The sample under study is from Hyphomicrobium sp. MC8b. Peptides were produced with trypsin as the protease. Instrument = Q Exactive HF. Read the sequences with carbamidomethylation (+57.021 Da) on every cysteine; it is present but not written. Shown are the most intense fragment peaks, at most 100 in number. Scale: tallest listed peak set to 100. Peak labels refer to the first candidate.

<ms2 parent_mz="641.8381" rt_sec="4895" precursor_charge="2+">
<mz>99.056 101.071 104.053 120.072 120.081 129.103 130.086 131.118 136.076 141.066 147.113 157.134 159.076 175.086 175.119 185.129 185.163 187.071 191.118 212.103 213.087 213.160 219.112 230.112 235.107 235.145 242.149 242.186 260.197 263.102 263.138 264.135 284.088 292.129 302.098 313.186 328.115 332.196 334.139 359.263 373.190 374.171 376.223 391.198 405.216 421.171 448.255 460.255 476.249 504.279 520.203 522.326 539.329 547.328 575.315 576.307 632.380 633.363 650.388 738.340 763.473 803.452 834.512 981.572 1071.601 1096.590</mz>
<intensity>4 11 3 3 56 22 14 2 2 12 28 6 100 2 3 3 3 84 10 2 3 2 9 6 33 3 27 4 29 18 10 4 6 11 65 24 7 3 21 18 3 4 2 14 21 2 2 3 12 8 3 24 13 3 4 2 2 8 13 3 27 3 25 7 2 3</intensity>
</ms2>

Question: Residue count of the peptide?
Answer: The peptide has 11 residues.

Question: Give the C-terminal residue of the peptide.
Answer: Lysine, written K.

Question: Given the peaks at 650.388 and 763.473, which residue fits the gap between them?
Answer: The distance between the peaks is 113.085, which fits the residue mass of leucine or isoleucine (L/I), 113.084.

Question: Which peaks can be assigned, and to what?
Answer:
ion	m/z
y1 +K	147.113
y2 +L	260.197
y5 +NYI	650.388
y6 +L	763.473
y7 +A	834.512
y8 +F	981.572
b2 +DA	187.071
b3 +D	302.098
b5 +FA	520.203
y1-H2O	129.103
y1-NH3	130.086
y2-H2O	242.186
y5-NH3	633.363
y10-H2O++	575.315
b3-H2O	284.088
a2	159.076
int(AL-CO)	157.134
int(AL)	185.129
int(FA-CO)	191.118
int(FA)	219.112
int(DF-CO)	235.107
int(DF)	263.102
int(FAL)	332.196
int(ADF)	334.139
int(LNY)	391.198
int(LNYI)	504.279
imm. F	120.081
imm. Y	136.076

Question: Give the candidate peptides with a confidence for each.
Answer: DADFALNYILK (99%)

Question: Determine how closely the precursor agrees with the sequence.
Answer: Theoretical m/z 641.8375; mass error +0.9 ppm.

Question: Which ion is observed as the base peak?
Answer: m/z: 159.076 | Ion: a2 | Description: the first 2 residues (DA), charge 1+, minus CO